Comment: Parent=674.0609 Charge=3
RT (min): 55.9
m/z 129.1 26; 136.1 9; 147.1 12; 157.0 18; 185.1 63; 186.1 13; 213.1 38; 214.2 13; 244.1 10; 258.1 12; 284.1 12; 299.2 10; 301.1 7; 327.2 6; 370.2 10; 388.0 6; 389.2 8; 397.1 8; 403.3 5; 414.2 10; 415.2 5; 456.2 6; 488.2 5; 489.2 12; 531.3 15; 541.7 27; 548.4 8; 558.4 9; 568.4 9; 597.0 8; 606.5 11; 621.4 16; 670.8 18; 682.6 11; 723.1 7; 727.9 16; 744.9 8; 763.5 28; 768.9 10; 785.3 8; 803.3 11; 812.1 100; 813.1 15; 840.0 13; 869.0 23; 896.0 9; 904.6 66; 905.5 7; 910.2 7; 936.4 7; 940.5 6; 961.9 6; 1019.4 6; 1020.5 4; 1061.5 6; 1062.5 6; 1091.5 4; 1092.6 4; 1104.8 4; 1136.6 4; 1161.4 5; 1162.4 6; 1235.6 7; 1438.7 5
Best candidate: VLANPANSQVARVAAGLQIK
Match probability: 99%
Modifications: none
Theoretical neutral mass: 2019.1589 Da
Explained intensity: 54%
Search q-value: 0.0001
Measured neutral mass: 2019.161 Da
Peaks accounted for: 147.1 = y1; 388.0 = y3; 558.4 = y5; 670.8 = y13++; 727.9 = y14++; 763.5 = y15++; 812.1 = y16++; 541.7 = y16+++; 869.0 = y17++; 904.6 = y18++; 213.1 = b2; 284.1 = b3; 129.1 = y1-H2O; 723.1 = b15-H2O++; 185.1 = a2; 370.2 = y3-H2O or a4; 896.0 = y18-NH3++ or y18-H2O++

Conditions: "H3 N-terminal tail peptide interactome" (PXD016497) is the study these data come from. The sample under study is from Xenopus laevis. The peptides result from digestion with trypsin. The measurements used Orbitrap Fusion as the mass spectrometer and HCD for fragmentation. Fragment m/z values are accurate only to about 0.5.